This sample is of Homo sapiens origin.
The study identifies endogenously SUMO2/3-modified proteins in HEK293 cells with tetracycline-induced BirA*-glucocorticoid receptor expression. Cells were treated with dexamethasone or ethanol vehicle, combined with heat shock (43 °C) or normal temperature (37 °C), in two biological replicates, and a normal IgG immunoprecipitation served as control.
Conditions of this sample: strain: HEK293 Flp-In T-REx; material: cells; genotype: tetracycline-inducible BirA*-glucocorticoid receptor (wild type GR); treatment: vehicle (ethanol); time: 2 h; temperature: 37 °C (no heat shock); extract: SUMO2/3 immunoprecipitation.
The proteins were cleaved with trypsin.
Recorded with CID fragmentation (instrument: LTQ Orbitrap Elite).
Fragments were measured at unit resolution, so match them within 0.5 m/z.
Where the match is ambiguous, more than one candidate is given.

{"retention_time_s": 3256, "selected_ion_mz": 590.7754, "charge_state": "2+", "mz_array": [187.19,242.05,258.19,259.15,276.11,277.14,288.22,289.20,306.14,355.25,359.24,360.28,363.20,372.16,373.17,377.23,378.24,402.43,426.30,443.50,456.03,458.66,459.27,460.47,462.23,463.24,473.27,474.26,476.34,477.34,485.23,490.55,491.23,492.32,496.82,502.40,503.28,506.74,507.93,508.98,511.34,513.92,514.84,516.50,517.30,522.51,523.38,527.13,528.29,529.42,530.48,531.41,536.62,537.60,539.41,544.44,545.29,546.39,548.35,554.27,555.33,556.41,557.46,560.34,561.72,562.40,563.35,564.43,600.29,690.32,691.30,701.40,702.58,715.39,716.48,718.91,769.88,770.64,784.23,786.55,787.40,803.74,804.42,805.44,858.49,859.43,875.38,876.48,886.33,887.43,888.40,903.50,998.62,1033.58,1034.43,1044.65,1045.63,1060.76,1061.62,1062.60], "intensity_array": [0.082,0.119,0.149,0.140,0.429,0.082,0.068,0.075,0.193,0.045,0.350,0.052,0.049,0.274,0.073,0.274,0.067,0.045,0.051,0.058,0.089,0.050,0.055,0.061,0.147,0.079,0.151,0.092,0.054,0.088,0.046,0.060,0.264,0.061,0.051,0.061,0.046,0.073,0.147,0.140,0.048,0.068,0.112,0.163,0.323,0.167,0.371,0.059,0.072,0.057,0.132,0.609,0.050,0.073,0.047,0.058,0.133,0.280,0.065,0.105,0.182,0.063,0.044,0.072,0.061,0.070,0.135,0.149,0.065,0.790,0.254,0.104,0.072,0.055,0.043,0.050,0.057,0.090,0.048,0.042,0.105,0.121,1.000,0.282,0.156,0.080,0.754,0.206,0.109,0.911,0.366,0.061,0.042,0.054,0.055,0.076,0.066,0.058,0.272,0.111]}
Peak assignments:
- y2, 306.14
- y3, 377.23
- y4, 491.23
- b2, 276.11
- b3, 462.23
- b5, 690.32
- b6, 804.42
- b7, 875.38
- b8, 1061.62
- y2-H2O, 288.22
- b2-H2O, 258.19
- b6-NH3, 787.40
- y3 isotope, 378.24
- y4 isotope, 492.32
- b5 isotope, 691.30
- b6 isotope, 805.44
- b7 isotope, 876.48
- b8 isotope, 1062.60
Top candidate: FQWDLNAWT
ID confidence: 0.99
Mods: none
Chemical formula: C57H73N13O15
Calculated mass: 1179.5349 Da
Matched intensity: 37%
Taxon: Homo sapiens
Precursor neutral mass: 1179.536 Da
Peptide ends: one end was not made by the enzyme
Residues the ladder does not order: F1-Q2, D4-L5